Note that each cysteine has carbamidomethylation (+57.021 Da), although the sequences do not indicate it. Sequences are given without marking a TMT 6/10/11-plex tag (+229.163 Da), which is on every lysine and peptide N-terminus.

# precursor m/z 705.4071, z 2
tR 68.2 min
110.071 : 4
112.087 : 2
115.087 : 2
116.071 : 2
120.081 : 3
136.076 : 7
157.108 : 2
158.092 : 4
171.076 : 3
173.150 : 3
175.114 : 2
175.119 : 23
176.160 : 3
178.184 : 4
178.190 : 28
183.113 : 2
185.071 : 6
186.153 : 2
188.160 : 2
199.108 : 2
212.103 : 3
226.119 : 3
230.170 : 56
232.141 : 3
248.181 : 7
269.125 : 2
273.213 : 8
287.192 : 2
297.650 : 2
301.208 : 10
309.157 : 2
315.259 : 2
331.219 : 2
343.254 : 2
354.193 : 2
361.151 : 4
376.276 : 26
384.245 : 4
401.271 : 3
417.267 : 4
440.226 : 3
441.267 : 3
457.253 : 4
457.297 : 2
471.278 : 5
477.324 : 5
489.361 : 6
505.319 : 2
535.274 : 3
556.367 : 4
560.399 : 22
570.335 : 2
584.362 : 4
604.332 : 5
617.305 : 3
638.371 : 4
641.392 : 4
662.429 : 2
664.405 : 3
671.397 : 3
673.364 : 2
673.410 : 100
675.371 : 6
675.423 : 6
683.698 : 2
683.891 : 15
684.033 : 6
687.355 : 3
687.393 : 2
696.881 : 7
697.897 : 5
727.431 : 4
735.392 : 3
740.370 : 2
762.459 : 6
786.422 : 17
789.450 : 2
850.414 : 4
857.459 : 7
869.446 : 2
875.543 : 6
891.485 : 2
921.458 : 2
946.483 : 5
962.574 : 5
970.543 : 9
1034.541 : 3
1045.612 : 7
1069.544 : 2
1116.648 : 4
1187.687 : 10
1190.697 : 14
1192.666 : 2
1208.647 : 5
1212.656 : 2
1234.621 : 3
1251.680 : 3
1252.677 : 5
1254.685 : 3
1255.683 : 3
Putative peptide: AM(+15.99)SLSDALK (prob. 99%)
Modified residues: oxidation on M2
Elemental formula: C55[13C]8H110N12[15N]2O19S
Theoretical neutral mass: 1408.8001 Da
Share of listed intensity explained: 50%
Bond coverage: 8 of 8
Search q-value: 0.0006
From protein: Perilipin-1 (PLIN1, O60240)
Residues: 380-388
Precursor neutral mass: 1408.800 Da
Annotated peaks: 230.17 cleaved tag, 273.21 a1, 301.21 b1, 376.28 y1, 384.25 b2-CH4SO, 471.28 b3-CH4SO, 489.36 y2, 535.27 b3, 560.40 y3, 584.36 b4-CH4SO, 671.40 b5-CH4SO, 673.41 parent-CH4SO^2, 675.42 y4, 735.39 b5, 762.46 y5, 786.42 b6-CH4SO, 850.41 b6, 857.46 b7-CH4SO, 875.54 y6, 921.46 b7, 962.57 y7, 970.54 b8-CH4SO, 1034.54 b8, 1045.61 y8-CH4SO

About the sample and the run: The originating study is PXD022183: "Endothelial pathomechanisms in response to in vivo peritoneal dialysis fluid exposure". Species sampled: Homo sapiens. Peptides were generated by digestion with trypsin. Run on Q Exactive, fragmented with HCD.